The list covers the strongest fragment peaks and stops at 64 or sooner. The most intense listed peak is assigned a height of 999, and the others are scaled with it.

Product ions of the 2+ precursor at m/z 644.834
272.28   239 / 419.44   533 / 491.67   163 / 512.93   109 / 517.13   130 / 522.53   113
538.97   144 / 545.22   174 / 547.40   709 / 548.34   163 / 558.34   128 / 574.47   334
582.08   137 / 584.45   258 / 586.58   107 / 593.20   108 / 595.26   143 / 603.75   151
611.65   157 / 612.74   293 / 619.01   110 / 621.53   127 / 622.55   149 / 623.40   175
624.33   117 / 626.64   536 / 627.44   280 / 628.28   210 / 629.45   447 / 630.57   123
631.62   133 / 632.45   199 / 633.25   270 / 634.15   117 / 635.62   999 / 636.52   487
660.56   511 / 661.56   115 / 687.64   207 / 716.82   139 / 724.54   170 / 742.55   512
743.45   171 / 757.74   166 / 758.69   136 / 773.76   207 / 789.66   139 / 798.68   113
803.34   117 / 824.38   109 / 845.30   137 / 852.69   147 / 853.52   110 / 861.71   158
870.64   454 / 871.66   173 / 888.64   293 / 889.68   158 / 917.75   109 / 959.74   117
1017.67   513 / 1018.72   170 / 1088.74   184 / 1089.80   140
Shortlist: {"VTEADLLQM(+15.99)PR": "confident, 99%"}
Chemical formula: C54H93N15O19S; Theoretical neutral mass: 1287.6493 Da; Measured neutral mass: 1287.653 Da; Order not shown by the fragments: V1-T2, D5-L6, P10-R11
Peaks accounted for:
272.28,y2
419.44,y3
547.40,y4
548.34,y4 isotope
629.45,b6
630.57,b6 isotope
635.62,p-H2O++
660.56,y5
661.56,y5 isotope
724.54,b7-H2O
742.55,b7
743.45,b7 isotope
852.69,b8-H2O
870.64,b8
871.66,b8 isotope
888.64,y7
889.68,y7 isotope
959.74,y8
1017.67,b9
1018.72,b9 isotope
1088.74,y9
1089.80,y9 isotope

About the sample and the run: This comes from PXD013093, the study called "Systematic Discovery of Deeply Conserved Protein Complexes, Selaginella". The biological material was derived from Selaginella moellendorffii. The sample: run type: fraction series; material: green tissue; extract: native protein extract, size exclusion chromatography; fraction: SEC fraction 12. Proteolytic enzyme: trypsin. The mass spectrometer was Orbitrap Fusion Lumos. Fragments were measured at unit resolution, so match them within 0.5 m/z.